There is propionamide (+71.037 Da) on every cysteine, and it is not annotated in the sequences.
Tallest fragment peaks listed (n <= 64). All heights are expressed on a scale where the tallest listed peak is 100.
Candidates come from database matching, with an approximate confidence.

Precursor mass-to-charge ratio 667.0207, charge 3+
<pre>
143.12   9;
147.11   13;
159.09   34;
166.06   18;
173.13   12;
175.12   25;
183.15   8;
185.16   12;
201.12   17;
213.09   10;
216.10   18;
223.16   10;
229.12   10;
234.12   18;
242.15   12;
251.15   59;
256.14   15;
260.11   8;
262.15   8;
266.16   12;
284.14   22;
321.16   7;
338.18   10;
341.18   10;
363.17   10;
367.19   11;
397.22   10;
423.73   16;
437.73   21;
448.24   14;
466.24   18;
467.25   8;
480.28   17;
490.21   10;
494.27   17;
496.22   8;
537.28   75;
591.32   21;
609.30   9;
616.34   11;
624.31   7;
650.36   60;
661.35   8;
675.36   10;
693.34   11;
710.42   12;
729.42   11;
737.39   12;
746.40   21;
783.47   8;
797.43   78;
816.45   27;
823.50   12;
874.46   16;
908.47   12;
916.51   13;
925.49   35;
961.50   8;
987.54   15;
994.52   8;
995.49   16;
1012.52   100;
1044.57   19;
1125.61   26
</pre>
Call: IHKPDPWLSQFLAQYR (very high, 99%)
Molecular formula: C95H139N25O23 | Monoisotopic mass: 1998.0476 Da | Matched intensity: 70% | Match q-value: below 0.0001 | Measured neutral mass: 1998.040 Da | Residues the ladder does not order: I1-H2, K3-D5, P6-W7
Assigned peaks:
175.12  y1 +R
338.18  y2 +Y
466.24  y3 +Q
537.28  y4 +A
650.36  y5 +L
797.43  y6 +F
925.49  y7 +Q
1012.52  y8 +S
1125.61  y9 +L
251.15  b2 +IH
591.32  b5 +KPD
874.46  b7 +PW
437.73  b7(2+)
987.54  b8 +L
494.27  b8(2+)
675.36  b11(2+) +SQF
321.16  y2-NH3
908.47  y7-NH3
994.52  y8-H2O
995.49  y8-NH3
223.16  a2
661.35  prec-NH3(3+)
173.13  internal LS-CO
201.12  internal LS
213.09  internal PD
216.10  internal SQ
256.14  internal PW-CO
266.16  internal HK
284.14  internal PW
341.18  internal KPD
363.17  internal SQF
397.22  internal PWL
496.22  internal PDPW
609.30  internal PDPWL
159.09  immonium W

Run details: The sample is from Bos taurus. Experimental condition: strain: German Holstein; material: kidney cortex and medulla; medium: total mixed ration, 15% crude protein. The enzyme used for digestion was trypsin. Spectrometer: Q Exactive HF.